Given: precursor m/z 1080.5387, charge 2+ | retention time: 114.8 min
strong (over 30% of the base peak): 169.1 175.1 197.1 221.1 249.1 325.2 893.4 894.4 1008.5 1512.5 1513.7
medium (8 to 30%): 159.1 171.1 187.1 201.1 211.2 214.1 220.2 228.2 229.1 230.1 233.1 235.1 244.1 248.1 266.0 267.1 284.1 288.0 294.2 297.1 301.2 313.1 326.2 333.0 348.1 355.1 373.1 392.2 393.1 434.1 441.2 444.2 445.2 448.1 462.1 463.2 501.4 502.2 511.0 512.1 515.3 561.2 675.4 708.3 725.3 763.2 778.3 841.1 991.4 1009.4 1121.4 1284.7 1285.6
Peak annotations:
175.1  y1 +R
462.1  y3 +TW
561.2  y4 +V
893.4  y7 +GQF
1008.5  y8 +D
1121.4  y9 +I
1284.7  y10 +Y
1512.5  y12 +PM
187.1  b2 +SV
284.1  b3 +P
444.2  y3-H2O
445.2  y3-NH3
991.4  y8-NH3
169.1  b2-H2O
355.1  a4
708.3  y5 or y11^2+
894.4  y7 isotope
1009.4  y8 isotope
Shortlist: {"SVPVQHPMYIDGQFVTWR": "99%"}
Molecular formula: C100H146N26O26S | Explained intensity: 36% | Backbone bonds with an ion: 10 of 17 | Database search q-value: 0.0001 | Source protein: Lactaldehyde dehydrogenase (aldA, P25553) | Protein's organism: Escherichia coli | Observed mass: 2159.063 Da | Residues the ladder does not order: S1-V2, V4-H6, P7-M8, G12-F14, T16-W17

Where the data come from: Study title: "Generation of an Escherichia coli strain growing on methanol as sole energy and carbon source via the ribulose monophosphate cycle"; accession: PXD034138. The origin of the sample is Escherichia coli. Conditions of this sample: material: cells. Proteins were cut into peptides with trypsin. MS used: Orbitrap Fusion Lumos. Fragment tolerance: 0.5 m/z.